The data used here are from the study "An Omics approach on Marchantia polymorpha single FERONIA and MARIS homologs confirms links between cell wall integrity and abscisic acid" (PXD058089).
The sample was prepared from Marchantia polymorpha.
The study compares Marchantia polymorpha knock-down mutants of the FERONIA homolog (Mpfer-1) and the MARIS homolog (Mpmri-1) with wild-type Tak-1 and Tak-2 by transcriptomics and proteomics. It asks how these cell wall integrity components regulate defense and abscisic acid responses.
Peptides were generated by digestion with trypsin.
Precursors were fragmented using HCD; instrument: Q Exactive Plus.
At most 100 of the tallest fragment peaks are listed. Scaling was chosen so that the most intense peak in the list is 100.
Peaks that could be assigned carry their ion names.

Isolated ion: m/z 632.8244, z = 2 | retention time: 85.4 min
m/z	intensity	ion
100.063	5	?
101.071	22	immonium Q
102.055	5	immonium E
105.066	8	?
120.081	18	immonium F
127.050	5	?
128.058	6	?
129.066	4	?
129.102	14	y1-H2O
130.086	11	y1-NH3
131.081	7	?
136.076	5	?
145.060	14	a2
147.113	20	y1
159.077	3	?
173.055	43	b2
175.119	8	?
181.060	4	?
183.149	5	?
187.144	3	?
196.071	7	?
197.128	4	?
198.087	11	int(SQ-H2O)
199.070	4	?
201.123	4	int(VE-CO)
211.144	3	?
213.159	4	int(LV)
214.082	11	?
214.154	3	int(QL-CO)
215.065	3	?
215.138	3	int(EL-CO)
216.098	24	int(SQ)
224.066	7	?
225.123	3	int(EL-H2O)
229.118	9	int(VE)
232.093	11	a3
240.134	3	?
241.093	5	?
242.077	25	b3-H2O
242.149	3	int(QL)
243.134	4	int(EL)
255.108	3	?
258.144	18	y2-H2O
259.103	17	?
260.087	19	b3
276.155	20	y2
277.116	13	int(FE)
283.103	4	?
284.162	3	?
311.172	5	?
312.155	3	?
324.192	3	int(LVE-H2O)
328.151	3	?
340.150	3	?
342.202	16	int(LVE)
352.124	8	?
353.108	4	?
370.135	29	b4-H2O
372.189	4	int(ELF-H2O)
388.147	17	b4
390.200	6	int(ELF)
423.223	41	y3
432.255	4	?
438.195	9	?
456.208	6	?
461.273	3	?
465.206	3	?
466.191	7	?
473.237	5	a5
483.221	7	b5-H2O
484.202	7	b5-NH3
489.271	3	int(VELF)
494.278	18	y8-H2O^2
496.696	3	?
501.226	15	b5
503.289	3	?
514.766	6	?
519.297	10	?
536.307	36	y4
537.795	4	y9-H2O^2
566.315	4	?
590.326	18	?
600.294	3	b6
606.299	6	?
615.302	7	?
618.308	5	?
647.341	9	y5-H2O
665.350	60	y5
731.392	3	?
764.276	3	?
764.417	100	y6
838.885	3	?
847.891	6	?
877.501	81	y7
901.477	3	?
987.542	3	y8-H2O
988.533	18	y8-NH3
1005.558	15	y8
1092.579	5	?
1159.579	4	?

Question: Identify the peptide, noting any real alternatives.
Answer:
* DGSQLVELFEK, 0.99

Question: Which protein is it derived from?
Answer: TFIIS central domain-containing protein (AXG93_2035s1080, A0A176VPZ9), residues 7 to 17; the same sequence is also encoded elsewhere (other genes: 1).